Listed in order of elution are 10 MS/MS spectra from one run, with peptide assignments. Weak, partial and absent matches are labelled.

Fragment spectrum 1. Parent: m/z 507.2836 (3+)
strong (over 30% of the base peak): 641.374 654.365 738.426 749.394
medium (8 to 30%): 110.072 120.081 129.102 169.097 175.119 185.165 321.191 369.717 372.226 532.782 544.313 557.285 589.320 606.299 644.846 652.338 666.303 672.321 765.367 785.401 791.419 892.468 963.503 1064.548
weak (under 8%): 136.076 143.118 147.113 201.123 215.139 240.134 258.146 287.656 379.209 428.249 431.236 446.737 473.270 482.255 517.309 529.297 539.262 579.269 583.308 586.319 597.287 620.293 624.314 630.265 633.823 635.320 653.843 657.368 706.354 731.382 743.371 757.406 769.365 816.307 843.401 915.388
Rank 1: VLELTATHHQITR picked at isotope +1 [secure]
Monoisotopic mass: 1517.8314 Da; Bond coverage: 9 of 12; Order not fixed by the main ion series: V1-L2, Q10-T12
Explained peaks: y1+ (175.119) | y4+ (517.309) | y5+ (654.365) | y6+ (791.419) | y7+ (892.468) | y7++ (446.737) | y8+ (963.503) | y8++ (482.255) | y9+ (1064.548) | y9++ (532.782) | y10++ (589.320) | y11++ (653.843) | y3-NH3+ (372.226) | y11-H2O++ (644.846) | b10-NH3++ (557.285) | a2+ (185.165) | int(HQI) (379.209) | imm H (110.072)

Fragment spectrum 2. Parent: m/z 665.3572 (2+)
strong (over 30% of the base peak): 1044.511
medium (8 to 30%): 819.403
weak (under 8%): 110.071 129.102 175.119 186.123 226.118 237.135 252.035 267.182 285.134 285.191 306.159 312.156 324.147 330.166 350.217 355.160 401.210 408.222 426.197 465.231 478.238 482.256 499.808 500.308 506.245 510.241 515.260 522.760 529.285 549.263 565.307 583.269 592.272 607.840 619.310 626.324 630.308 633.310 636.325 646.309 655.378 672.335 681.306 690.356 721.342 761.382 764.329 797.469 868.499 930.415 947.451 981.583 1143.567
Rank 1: GKVPQEAIAEMR picked at isotope +1 [secure]
Monoisotopic mass: 1327.6918 Da; Bond coverage: 7 of 11; Order not fixed by the main ion series: G1-K2, A7-E10
Explained peaks: y1+ (175.119) | y2+ (306.159) | y6+ (690.356) | y7+ (819.403) | y8+ (947.451) | y9+ (1044.511) | y9++ (522.760) | b2+ (186.123) | b3+ (285.191) | y8-H2O++ (465.231) | b3-H2O+ (267.182) | int(PQ) (226.118) | int(PQE) (355.160) | int(PQEA) (426.197)

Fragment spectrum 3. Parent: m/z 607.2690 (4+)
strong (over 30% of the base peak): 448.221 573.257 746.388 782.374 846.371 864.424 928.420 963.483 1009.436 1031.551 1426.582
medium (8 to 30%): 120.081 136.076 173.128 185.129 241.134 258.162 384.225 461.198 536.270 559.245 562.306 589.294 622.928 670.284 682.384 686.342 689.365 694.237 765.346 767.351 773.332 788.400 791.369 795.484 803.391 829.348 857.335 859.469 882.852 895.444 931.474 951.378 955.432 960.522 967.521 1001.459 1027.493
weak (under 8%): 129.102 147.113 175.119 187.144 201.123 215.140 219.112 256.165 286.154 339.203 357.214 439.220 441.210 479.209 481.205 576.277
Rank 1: SIFAAATGGSHGSASDYC[+57.0215]LSHC[+71.0371]R [uncertain]
Explained peaks: y1+ (175.119) | y4+ (573.257) | y5+ (686.342) | y6+ (846.371) | y7+ (1009.436) | y12+ (1426.582) | b2+ (201.123) | y6-NH3+ (829.348) | a2+ (173.128) | imm F (120.081) | imm Y (136.076)

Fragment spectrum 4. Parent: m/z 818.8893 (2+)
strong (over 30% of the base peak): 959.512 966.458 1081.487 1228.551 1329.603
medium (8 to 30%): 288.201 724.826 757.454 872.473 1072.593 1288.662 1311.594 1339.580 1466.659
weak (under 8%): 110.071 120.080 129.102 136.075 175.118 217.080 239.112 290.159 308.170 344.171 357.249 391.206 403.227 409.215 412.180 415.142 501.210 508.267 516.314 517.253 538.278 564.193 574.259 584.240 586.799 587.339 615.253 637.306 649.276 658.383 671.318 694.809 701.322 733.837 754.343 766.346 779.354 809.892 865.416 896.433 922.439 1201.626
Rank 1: MSESELSDVAALDLR picked at isotope +1 [secure]
Monoisotopic mass: 1634.7822 Da; Bond coverage: 12 of 14; Order not fixed by the main ion series: M1-E3
Explained peaks: y1+ (175.118) | y2+ (288.201) | y3+ (403.227) | y4+ (516.314) | y5+ (587.339) | y6+ (658.383) | y7+ (757.454) | y8+ (872.473) | y9+ (959.512) | y10+ (1072.593) | y11+ (1201.626) | y12+ (1288.662) | b5+ (564.193) | precursor-NH3++ (809.892)

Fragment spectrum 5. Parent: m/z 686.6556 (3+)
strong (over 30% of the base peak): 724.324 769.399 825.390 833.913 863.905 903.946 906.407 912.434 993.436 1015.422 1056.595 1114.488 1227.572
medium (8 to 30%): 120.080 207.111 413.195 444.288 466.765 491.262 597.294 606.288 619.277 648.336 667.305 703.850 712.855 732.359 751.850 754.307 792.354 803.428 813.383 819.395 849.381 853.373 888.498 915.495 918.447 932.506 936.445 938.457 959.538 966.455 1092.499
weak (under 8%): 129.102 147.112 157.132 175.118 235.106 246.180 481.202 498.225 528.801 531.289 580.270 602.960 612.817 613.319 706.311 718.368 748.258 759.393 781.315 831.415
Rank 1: no confident match

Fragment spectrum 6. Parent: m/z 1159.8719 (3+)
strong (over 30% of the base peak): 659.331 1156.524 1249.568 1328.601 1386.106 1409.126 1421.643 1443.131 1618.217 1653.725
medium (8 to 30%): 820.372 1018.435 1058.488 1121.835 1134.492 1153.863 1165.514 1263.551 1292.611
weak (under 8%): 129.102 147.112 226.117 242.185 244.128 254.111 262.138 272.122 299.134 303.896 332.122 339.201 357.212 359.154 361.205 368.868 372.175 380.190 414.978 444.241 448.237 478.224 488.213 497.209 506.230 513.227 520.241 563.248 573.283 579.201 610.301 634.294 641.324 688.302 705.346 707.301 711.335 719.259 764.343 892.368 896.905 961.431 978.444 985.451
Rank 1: LKDSFNDGTSVNYLEELEEAYRQDPNSVDK picked at isotope +2 [secure]
Monoisotopic mass: 3474.6063 Da; Bond coverage: 17 of 29; Order not fixed by the main ion series: L1-K2, G8-T9, S10-V11, N12-L14, E16-E18, A20-D24, P25-N26
Explained peaks: y1+ (147.112) | y2+ (262.138) | y3+ (361.205) | y4+ (448.237) | y6+ (659.331) | y11+ (1292.611) | y12+ (1421.643) | y12++ (711.335) | y15++ (896.905) | y16++ (961.431) | y19++ (1156.524) | y21++ (1249.568) | y23++ (1328.601) | y24++ (1386.106) | y25++ (1443.131) | b2+ (242.185) | b3+ (357.212) | b4+ (444.241) | b6+ (705.346) | b7+ (820.372) | b9+ (978.444) | b24++ (1409.126) | y1-H2O+ (129.102) | y2-H2O+ (244.128) | y6-H2O+ (641.324) | b3-H2O+ (339.201) | int(PNS) (299.134) | int(LEE) (372.175) | int(KDSF) (478.224) | int(PNSVD) (513.227) | int(YRQD) (563.248)

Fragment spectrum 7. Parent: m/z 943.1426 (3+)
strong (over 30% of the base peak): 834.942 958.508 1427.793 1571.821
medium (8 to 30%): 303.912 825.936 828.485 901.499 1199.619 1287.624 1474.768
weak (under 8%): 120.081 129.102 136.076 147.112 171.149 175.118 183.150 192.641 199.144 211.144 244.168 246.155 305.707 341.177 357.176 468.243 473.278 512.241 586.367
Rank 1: VVEGTVEGDSANPPTTDSLEELLNLAR picked at isotope +1 [probable]
Monoisotopic mass: 2825.3931 Da; Bond coverage: 9 of 26; Order not fixed by the main ion series: E3-N12, T15-E20, E21-L22, N24-L25
Explained peaks: y1+ (175.118) | y2+ (246.155) | y4+ (473.278) | y5+ (586.367) | y7+ (828.485) | y13+ (1474.768) | y14+ (1571.821) | y15++ (834.942) | b2+ (199.144) | y15-H2O++ (825.936) | b5-H2O+ (468.243) | a2+ (171.149)

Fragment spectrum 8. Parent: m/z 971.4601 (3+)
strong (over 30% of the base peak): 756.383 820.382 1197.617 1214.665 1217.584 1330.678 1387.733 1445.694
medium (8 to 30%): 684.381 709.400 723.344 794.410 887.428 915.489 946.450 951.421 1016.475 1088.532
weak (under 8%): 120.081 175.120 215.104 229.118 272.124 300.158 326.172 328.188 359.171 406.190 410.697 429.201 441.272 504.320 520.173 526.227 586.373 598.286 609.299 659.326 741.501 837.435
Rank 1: DIAEADFGRLELDLAEAEMPGLM[+15.9949]AC[+57.0215]R picked at isotope +3 [favoured]; DIAEADFGRLELDLAEAEMP[+15.9949]GLMAC[+57.0215]R picked at isotope +3 [outside chance]
These differ only in where the modification sits.
Explained peaks, assuming the first: y1+ (175.120) | y3+ (406.190) | y7+ (820.382) | y7++ (410.697) | y8+ (951.421) | b2+ (229.118) | b3+ (300.158) | b4+ (429.201) | b10+ (1088.532) | b11+ (1217.584) | b11++ (609.299) | b12+ (1330.678) | b13+ (1445.694) | b13++ (723.344) | y7-CH4SO+ (756.383) | y8-CH4SO+ (887.428) | y9-CH4SO+ (1016.475) | int(AEA) (272.124) | imm F (120.081)

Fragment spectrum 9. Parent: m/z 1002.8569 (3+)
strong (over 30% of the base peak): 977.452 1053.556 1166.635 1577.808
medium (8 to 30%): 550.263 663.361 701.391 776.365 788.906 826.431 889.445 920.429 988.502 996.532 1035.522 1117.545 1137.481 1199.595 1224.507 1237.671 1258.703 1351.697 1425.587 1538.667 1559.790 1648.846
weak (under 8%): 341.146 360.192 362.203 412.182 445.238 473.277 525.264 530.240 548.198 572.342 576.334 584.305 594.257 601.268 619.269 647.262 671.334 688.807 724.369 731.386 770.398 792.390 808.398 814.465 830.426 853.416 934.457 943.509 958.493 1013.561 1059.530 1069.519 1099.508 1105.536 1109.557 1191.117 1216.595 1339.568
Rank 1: LC[+71.0371]EPVYLVEIQAPENALGGIYSTLNTK [favoured]
Explained peaks: y3+ (362.203) | y5+ (576.334) | y6+ (663.361) | y7+ (826.431) | y9+ (996.532) | y10+ (1053.556) | y11+ (1166.635) | y12+ (1237.671) | y13+ (1351.697) | y15+ (1577.808) | y16+ (1648.846) | b6+ (776.365) | b7+ (889.445) | b8+ (988.502) | b9+ (1117.545) | y15-H2O+ (1559.790) | int(PEN) (341.146) | int(PVY) (360.192) | int(APEN) (412.182) | int(PVYL) (473.277) | int(PENAL) (525.264) | int(PVYLV) (572.342)

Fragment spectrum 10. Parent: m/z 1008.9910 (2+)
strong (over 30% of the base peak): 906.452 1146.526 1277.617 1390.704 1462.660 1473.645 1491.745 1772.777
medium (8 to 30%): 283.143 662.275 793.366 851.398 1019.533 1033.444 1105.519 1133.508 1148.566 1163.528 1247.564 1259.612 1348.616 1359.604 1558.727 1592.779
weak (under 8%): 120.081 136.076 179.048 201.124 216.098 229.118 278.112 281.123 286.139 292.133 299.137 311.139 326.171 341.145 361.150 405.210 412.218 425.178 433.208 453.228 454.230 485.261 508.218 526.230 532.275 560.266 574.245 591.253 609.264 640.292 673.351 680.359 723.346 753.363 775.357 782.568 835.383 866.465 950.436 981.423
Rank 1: FYNTTIEELPENIADLI, carrying a sodium ion in place of a proton (+21.982 Da) at an undetermined site [probable]
Explained peaks: y4+ (453.228) | y6+ (680.359) | y8+ (906.452) | y9+ (1019.533) | y10+ (1148.566) | y11+ (1277.617) | y12+ (1390.704) | y13+ (1491.745) | y14+ (1592.779) | b2+ (311.139) | b3+ (425.178) | b4+ (526.230) | b15+ (1772.777) | y11-H2O+ (1259.612) | b4-H2O+ (508.218) | b5-H2O+ (609.264) | b6-NH3+ (723.346) | b7-H2O+ (851.398) | b8-NH3+ (981.423) | a2+ (283.143) | int(NT) (216.098) | int(YN) (278.112) | int(PEN) (341.145) | int(LPEN) (454.230) | int(IEEL) (485.261) | int(PENIAD[+21.9819]) (662.275) | imm F (120.081) | imm Y (136.076)

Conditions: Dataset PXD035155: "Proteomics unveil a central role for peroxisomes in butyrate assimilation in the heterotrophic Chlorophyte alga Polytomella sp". This sample is of Polytomella sp. SAG 198.80 origin. Sample conditions: strain: SAG 198.80; material: cells; medium: HAP medium with acetate (1 gC/L); time: exponential growth phase. Digestion protease: trypsin. Recorded on Q Exactive HF.